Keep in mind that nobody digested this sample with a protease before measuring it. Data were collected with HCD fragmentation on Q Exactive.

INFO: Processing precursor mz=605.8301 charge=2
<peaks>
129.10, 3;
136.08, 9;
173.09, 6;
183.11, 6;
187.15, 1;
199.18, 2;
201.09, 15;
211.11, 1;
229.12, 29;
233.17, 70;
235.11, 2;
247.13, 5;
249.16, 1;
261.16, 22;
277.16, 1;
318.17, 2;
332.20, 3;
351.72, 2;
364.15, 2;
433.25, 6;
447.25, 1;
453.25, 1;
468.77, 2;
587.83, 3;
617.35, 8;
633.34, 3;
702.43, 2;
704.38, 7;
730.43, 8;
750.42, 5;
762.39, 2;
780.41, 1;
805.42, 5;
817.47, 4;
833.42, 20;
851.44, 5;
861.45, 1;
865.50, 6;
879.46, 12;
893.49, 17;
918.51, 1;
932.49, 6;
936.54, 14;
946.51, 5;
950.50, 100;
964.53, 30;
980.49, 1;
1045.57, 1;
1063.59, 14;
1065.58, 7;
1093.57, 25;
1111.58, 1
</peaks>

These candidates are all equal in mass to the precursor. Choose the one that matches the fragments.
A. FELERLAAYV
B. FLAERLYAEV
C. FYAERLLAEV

Option B: FLAERLYAEV.

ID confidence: 99%
Labelled peaks:
950.50	y8+
233.17	a2+
964.53	b8+
229.12	y2-H2O+
1093.57	b9+
261.16	b2+
893.49	b7+
201.09	int AE
1063.59	y9+
936.54	a8+
879.46	y7+
136.08	immonium Y
617.35	b5+
730.43	b6+
1065.58	a9+
865.50	a7+
173.09	int AE-CO
932.49	y8-H2O+
750.42	y6+
247.13	y2+
332.20	b3+
235.11	int YA
318.17	y3+
702.43	a6+
364.15	int YAE
861.45	y7-H2O+
1045.57	y9-H2O+
249.16	int LY-CO
277.16	int LY
447.25	b7++